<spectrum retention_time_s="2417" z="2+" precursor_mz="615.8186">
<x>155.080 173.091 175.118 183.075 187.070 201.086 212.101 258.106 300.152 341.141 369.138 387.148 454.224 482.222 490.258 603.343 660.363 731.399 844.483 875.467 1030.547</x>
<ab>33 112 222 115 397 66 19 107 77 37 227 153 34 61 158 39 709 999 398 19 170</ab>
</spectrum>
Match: EAGEIAGLTVDR [confident, 99%]
Formula: C51H87N15O20 | Calculated monoisotopic mass: 1229.6252 Da | Precursor error: -2.1 ppm | Intensity explained: 97% | Cleavages seen: 8 of 11 | Measured neutral mass: 1229.623 Da | Residues the ladder does not order: E1-A2, T9-D11
Peak annotations: 173.091: a2, 175.118: y1, 183.075: b2-H2O, 187.070: internal-GE, 201.086: b2, 258.106: b3, 300.152: internal-GEI, 369.138: b4-H2O, 387.148: b4, 482.222: b5-H2O, 490.258: y4, 603.343: y5, 660.363: y6, 731.399: y7, 844.483: y8, 1030.547: y10

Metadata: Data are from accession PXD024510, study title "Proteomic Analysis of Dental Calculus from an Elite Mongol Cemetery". Experimental condition: organism: Homo sapiens; material: dental calculus (archaeological); extract: SP3 protein extraction, trypsin digest. Proteins were proteolysed with trypsin. Acquired on Q Exactive.